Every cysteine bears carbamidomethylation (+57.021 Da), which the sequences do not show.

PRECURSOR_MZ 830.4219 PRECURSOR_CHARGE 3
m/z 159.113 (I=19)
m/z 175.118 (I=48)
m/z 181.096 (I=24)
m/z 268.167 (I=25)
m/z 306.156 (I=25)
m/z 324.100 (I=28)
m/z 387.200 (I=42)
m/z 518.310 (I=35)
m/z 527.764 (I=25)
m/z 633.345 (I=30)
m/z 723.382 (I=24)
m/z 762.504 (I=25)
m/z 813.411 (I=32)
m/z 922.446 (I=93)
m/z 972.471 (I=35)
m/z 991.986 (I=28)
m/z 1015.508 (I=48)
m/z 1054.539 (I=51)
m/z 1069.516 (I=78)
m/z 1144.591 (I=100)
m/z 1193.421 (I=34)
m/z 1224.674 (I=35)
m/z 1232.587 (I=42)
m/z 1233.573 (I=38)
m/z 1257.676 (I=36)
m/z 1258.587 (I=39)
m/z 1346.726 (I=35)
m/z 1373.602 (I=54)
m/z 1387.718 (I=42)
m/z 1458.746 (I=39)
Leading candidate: GPLLHISPAEELYFGSTESGEKK
Conf.: probable
Other possibilities: n/a
Modifications: none; Molecular formula: C112H173N27O37; Calculated monoisotopic mass: 2488.2486 Da; Mass error: -1.9 ppm; Backbone bonds with an ion: 6 of 22; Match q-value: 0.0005; Source protein: Motile sperm domain-containing protein 2 (MOSPD2, Q8NHP6); Residues: 325-347; Observed mass: 2488.244 Da
Peak annotations: y9 922.446; y10 1069.516; y11 1232.587; b3 268.167; b5 518.310; b11 1144.591; b12 1257.676
Probably co-isolated: YCGKPYTYAYGLGLNHFVPDR/3 at m/z 831.07, with y1 175.118; b2 324.100; y3 387.200; y9 1054.539; y12 1387.718; y13 1458.746

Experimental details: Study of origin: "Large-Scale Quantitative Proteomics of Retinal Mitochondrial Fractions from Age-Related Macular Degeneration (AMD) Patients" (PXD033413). The sample material stems from Homo sapiens. Sample details: material: retinal pigment epithelium, organelle-enriched fraction; clinical group: no AMD (Minnesota Grading System stage 1). The protein sample was treated with trypsin for digestion. Measurements were performed with Orbitrap Fusion Lumos as the instrument.